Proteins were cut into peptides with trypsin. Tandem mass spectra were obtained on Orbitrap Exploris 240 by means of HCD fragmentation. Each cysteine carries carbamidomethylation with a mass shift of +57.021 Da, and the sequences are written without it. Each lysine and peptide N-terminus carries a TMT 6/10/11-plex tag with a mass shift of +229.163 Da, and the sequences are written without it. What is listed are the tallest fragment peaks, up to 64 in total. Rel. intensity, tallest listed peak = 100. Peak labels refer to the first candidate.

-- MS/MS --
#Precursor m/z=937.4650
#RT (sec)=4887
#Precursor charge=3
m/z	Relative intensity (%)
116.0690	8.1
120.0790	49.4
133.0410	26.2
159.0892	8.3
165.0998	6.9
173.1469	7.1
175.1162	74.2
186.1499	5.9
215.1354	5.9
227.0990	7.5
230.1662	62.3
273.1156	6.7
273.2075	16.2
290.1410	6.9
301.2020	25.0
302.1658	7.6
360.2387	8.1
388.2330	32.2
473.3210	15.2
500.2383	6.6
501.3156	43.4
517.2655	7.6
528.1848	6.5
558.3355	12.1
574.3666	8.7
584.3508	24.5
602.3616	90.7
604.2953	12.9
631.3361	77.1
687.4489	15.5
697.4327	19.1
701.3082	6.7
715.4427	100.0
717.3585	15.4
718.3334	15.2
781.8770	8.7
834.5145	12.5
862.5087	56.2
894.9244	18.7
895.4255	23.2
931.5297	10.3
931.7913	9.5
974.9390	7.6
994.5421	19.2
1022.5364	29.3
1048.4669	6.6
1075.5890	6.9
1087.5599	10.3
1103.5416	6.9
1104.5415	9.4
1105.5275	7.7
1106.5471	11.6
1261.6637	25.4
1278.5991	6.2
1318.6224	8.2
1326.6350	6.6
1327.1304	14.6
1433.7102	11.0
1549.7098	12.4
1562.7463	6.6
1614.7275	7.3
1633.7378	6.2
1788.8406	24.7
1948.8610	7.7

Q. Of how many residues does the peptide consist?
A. Number of residues: 20.

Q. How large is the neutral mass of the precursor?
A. Result 2809.373 Da; calc: (m/z − 1.00728) × 3.

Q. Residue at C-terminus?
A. Arginine (R)

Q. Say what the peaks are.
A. y1 +R (175.1162), y2 +D (290.1410), y4 +NL (517.2655), y5 +S (604.2953), y6 +N (718.3334), y7 +K (1075.5890), y8 +W (1261.6637), y8++ (631.3361), y10 +GD (1433.7102), y10++ (717.3585), y11 +E (1562.7463), y11++ (781.8770), y13 +PE (1788.8406), y13++ (894.9244), y14 +C (1948.8610), y14++ (974.9390), y15++ +F (1048.4669), b1 +A (301.2020), b2 +S (388.2330), b3 +L (501.3156), b4 +T (602.3616), b5 +L (715.4427), b6 +F (862.5087), b7 +C (1022.5364), b12 (1549.7098), y2-NH3 (273.1156), y4-NH3 (500.2383), y6-NH3 (701.3082), b4-H2O (584.3508), b5-H2O (697.4327), a1 (273.2075), a2 (360.2387), a3 (473.3210), a4 (574.3666), a5 (687.4489), a6 (834.5145), a7 (994.5421), p-NH3+++ (931.7913), int LT (215.1354), int PE (227.0990), int SLT (302.1658), int PEEGD (528.1848), imm F (120.0790), imm C(cam) (133.0410), imm W (159.0892), tag ion (230.1662), y13++ isotope (895.4255)

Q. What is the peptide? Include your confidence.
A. {"ASLTLFCPEEGDWKNSNLDR": "secure, 99%"}

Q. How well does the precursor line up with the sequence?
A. Error in ppm: -13.5 (calculated m/z 937.4776).